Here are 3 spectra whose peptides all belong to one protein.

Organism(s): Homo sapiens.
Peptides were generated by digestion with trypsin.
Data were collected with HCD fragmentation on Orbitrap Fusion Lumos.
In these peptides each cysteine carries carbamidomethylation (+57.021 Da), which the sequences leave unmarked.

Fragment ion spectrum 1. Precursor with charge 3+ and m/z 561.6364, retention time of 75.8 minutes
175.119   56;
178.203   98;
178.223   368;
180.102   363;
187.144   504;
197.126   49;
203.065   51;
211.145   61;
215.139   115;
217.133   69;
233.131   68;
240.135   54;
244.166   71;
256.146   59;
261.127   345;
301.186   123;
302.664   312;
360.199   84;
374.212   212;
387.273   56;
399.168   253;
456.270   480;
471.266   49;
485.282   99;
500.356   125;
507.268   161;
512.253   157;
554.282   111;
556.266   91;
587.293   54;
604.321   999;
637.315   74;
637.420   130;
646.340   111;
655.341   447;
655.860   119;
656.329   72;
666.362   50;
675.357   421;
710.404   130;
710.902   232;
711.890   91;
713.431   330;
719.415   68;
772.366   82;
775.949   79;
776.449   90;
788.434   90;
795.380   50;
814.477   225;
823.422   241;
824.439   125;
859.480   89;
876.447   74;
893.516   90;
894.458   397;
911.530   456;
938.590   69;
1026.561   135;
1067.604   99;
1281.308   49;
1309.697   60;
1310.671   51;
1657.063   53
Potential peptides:
* IM[Oxidation]LPWDPTGK[GG]IGPK, probability 99%
Fragment ions: 197.126 -> b2-CH4SO; 233.131 -> a2; 244.166 -> y2; 261.127 -> b2; 301.186 -> y3; 374.212 -> b3; 399.168 -> PWD internal; 456.270 -> y8++; 471.266 -> b4; 512.253 -> LPWD internal; 646.340 -> y11-H2O++; 655.341 -> y11++; 711.890 -> y12++; 713.431 -> y6; 772.366 -> b6; 814.477 -> y7; 893.516 -> y8-H2O; 911.530 -> y8; 1026.561 -> y9; 1309.697 -> y11

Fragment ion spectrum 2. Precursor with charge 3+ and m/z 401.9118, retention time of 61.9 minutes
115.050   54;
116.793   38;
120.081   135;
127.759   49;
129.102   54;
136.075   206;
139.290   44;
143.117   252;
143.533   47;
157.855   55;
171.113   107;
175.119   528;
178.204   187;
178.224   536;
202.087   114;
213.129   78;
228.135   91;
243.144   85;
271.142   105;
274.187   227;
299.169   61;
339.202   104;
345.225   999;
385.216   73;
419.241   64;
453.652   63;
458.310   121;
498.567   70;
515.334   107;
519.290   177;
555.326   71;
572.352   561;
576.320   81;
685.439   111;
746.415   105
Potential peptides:
* YK[GG]LLGGLAVR, probability 99%
Fragment ions: 115.050 -> GG internal; 136.075 -> imm Y; 143.117 -> LG-CO internal; 171.113 -> LG internal; 175.119 -> y1; 228.135 -> LGG internal; 274.187 -> y2; 299.169 -> GGLA internal; 345.225 -> y3; 458.310 -> y4; 515.334 -> y5; 519.290 -> b3; 555.326 -> y6-NH3; 572.352 -> y6; 685.439 -> y7; 746.415 -> b6

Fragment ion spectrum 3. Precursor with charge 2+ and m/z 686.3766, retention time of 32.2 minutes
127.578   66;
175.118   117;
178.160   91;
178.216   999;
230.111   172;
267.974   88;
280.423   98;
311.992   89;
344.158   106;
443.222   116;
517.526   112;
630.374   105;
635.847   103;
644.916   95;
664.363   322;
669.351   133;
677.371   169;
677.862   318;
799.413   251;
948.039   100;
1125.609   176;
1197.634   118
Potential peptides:
* TQNVLGEK[GG]GRR, probability 99%
Fragment ions: 175.118 -> y1; 230.111 -> b2; 344.158 -> b3; 443.222 -> b4; 630.374 -> y4; 635.847 -> y10++; 677.371 -> precursor-H2O++; 677.862 -> precursor-NH3++; 799.413 -> y6-NH3; 1125.609 -> y9-NH3; 1197.634 -> b10

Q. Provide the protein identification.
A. Small ribosomal subunit protein uS3 (RPS3, P23396).

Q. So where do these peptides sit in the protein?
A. TQNVLGEKGRR (55-65), YKLLGGLAVR (107-116), IMLPWDPTGKIGPK (188-201).

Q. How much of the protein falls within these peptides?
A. Covered residues: 35/243 (14%).